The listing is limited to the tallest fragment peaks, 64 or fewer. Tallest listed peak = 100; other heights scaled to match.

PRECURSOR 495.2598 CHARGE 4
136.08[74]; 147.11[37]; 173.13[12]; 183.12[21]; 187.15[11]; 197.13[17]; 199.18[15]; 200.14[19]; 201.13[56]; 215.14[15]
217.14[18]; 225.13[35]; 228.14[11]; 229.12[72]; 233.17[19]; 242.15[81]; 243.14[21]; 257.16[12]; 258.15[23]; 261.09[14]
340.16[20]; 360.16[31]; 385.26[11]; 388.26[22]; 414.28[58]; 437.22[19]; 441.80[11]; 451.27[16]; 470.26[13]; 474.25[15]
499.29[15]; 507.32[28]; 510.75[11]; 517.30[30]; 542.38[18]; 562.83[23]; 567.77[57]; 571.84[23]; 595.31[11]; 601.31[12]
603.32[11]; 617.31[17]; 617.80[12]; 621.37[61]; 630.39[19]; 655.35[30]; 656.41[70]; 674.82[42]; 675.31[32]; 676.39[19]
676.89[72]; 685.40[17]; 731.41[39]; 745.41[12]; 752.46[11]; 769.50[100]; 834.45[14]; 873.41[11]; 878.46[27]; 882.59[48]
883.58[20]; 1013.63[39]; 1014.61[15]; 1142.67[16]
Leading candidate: KEDTYVHFNVDIELQK (very strong)
Calculated mass: 1976.9844 Da
Precursor mass error: +13.0 ppm
Bonds covered: 9 of 15
Protein match: Axin interactor, dorsalization-associated protein (AIDA, Q96BJ3)
Protein positions: 213-228
Species: Homo sapiens
Order not shown by the fragments: K1-E2, D3-H7, L14-Q15
Fragment matches:
* 147.11 = y1
* 388.26 = y3
* 517.30 = y4
* 630.39 = y5
* 745.41 = y6
* 258.15 = b2
* 873.41 = b7
* 437.22 = b7++
* 510.75 = b8++
* 567.77 = b9++
* 617.31 = b10++
* 674.82 = b11++
* 257.16 = y2-H2O
* 499.29 = y4-H2O
* 360.16 = b6-NH3++
* 136.08 = Imm-Y

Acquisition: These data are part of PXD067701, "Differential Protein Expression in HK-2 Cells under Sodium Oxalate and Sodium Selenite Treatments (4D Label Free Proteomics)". Source species: Homo sapiens. Sample details: strain: HK-2; material: cells. The proteins had been digested by trypsin. Tandem mass spectra were obtained on Q Exactive by means of HCD fragmentation.